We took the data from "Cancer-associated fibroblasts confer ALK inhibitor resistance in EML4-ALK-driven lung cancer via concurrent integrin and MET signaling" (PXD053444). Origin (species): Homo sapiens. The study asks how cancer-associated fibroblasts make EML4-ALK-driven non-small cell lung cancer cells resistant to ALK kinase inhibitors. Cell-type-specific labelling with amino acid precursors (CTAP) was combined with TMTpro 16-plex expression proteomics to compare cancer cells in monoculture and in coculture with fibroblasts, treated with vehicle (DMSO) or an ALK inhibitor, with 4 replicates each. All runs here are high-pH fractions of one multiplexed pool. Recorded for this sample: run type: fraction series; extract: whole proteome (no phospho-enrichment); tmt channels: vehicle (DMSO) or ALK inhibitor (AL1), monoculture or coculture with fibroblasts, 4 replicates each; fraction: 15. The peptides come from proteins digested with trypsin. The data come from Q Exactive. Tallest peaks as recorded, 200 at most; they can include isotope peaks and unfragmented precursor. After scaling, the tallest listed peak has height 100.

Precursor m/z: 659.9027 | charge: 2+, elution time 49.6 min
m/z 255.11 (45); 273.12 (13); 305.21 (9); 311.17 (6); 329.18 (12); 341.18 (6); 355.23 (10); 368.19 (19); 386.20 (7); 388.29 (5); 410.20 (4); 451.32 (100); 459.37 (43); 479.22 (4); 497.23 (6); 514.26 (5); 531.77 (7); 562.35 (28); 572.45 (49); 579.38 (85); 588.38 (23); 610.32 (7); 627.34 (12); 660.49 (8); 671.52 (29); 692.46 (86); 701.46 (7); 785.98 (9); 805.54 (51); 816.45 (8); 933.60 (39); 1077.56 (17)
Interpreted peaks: y1 +K[TMTpro] (451.32); y2 +Q (579.38); y3 +L (692.46); y4 +L (805.54); y5 +Q (933.60); b3 +NAS (273.12); b4 +L (386.20); b5 +Q (514.26); b6 +L (627.34); y2-17 (562.35); b3-18 (255.11); b4-18 (368.19); b5-17 (497.23); b6-17 (610.32); int(SLQ-18) (311.17); int(SLQ) (329.18); int(LQL) (355.23); cleaved tag (305.21)
Best candidate: NASLQLLQK[TMTpro] 99%
Modifications: a TMTpro tag on K9 | Formula: C52[13C]7H104N14[15N]2O17 | Theoretical neutral mass: 1317.7941 Da | Matched intensity: 71% | Source protein: Pleckstrin homology-like domain family B member 1 (PHLDB1, Q86UU1) | Taxon: Homo sapiens | Neutral mass: 1317.791 Da | Residues the ladder does not order: N1-S3